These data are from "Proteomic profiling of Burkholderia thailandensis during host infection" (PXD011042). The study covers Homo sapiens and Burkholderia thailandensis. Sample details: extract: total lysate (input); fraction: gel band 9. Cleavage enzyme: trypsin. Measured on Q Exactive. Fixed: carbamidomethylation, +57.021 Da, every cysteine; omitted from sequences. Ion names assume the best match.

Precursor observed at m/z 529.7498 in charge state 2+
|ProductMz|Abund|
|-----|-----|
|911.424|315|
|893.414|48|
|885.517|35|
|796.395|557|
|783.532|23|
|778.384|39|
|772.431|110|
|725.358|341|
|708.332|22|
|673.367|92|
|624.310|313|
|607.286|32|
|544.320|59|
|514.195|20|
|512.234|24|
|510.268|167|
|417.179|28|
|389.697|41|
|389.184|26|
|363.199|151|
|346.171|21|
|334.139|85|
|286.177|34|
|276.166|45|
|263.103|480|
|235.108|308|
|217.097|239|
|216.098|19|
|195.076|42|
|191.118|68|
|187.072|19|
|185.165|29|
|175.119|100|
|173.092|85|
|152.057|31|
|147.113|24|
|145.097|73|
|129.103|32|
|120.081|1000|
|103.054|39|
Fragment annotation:
| m/z | ion |
|---|---|
| 120.08 | imm(F) |
| 796.40 | y7 |
| 263.10 | b2 |
| 725.36 | y6 |
| 911.42 | y8 |
| 624.31 | y5 |
| 235.11 | a2 |
| 510.27 | y4 |
| 363.20 | y3 |
| 175.12 | y1 |
| 173.09 | internal AT |
| 334.14 | b3 |
| 145.10 | internal AT-CO |
| 893.41 | y8-H2O |
| 276.17 | y2 |
| 389.70 | y7-H2O²⁺ |
| 778.38 | y7-H2O |
| 607.29 | y5-NH3 |
| 417.18 | b4-H2O |
| 708.33 | y6-NH3 |
| 346.17 | y3-NH3 |
| 187.07 | internal DA |
| 216.10 | internal TN |
Best hit: FDATNFSTR 99%
Modified residues: none
Molecular formula: C46H67N13O16
Calculated mass: 1057.4829 Da
Precursor error: +2.1 ppm
Explained intensity: 82%
Observed mass: 1057.485 Da
Order not shown by the fragments: none